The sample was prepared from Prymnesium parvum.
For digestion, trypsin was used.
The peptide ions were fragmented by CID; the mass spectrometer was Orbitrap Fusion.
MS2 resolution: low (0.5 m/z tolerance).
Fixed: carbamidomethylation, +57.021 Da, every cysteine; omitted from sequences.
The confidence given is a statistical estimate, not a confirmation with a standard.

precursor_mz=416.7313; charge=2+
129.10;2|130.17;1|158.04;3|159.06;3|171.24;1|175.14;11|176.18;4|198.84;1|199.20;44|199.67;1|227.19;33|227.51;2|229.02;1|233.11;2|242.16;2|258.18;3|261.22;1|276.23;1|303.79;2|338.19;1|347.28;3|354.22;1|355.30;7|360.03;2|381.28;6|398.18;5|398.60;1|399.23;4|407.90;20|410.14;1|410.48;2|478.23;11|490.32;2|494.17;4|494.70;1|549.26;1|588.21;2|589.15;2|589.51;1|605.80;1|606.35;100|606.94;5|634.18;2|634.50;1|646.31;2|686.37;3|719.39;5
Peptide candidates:
* LIQMAEK [99%]
Mods: none | Calculated monoisotopic mass: 831.4524 Da | Backbone bonds with an ion: 5 of 6 | Neutral mass: 831.448 Da | Residues the ladder does not order: A5-E6
Labelled peaks:
129.10;2 "?"|130.17;1 "?"|158.04;3 "?"|159.06;3 "?"|171.24;1 "?"|175.14;11 "?"|176.18;4 "?"|198.84;1 "?"|199.20;44 "a(2)"|199.67;1 "?"|227.19;33 "b(2)"|227.51;2 "?"|229.02;1 "?"|233.11;2 "?"|242.16;2 "?"|258.18;3 "y(2)-H2O"|261.22;1 "?"|276.23;1 "?"|303.79;2 "?"|338.19;1 "?"|347.28;3 "y(3)"|354.22;1 "?"|355.30;7 "b(3)"|360.03;2 "?"|381.28;6 "?"|398.18;5 "?"|398.60;1 "?"|399.23;4 "?"|407.90;20 "precursor-H2O 2+"|410.14;1 "?"|410.48;2 "?"|478.23;11 "y(4)"|490.32;2 "?"|494.17;4 "?"|494.70;1 "?"|549.26;1 "?"|588.21;2 "y(5)-H2O"|589.15;2 "?"|589.51;1 "?"|605.80;1 "?"|606.35;100 "y(5)"|606.94;5 "?"|634.18;2 "?"|634.50;1 "?"|646.31;2 "?"|686.37;3 "b(6)"|719.39;5 "y(6)"